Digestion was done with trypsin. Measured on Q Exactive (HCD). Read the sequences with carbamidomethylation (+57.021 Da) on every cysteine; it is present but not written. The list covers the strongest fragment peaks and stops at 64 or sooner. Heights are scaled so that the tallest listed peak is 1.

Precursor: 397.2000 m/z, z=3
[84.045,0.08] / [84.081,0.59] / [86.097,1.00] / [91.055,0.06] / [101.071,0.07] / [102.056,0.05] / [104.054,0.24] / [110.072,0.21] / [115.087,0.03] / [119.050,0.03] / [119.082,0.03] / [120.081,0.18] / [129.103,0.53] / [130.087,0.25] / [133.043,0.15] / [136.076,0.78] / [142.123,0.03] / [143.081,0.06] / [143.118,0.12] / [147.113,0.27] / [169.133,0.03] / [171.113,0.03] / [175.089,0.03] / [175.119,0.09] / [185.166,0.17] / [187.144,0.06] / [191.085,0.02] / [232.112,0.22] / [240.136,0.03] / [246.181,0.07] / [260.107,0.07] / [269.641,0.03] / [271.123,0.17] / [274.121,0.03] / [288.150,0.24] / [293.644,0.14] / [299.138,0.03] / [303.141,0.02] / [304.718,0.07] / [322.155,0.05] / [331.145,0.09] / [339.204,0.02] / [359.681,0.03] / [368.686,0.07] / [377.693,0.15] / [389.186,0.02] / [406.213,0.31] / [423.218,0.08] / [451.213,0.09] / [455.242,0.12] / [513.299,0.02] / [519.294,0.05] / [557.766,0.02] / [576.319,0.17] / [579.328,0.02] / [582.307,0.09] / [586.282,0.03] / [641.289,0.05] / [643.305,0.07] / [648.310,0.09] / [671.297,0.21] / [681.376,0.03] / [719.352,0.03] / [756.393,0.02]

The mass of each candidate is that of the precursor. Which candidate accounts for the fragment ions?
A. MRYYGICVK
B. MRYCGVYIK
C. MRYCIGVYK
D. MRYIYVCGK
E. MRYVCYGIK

It is A, MRYYGICVK.

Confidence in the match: 0.99
Interpreted peaks:
- 86.097: Imm-L/I
- 136.076: Imm-Y
- 84.081: Imm-K-NH3
- 129.103: y1-H2O
- 406.213: y3
- 147.113: y1
- 130.087: y1-NH3
- 104.054: Imm-M
- 288.150: b2
- 232.112: internal CV-CO
- 671.297: b5
- 576.319: y5
- 271.123: b2-NH3
- 133.043: Imm-C(cam)
- 143.118: internal GI-CO
- 451.213: b3
- 331.145: internal GIC
- 423.218: a3
- 643.305: a5
- 260.107: internal CV
- 246.181: y2
- 519.294: y4
- 274.121: internal IC
- 171.113: internal GI
- 389.186: y3-NH3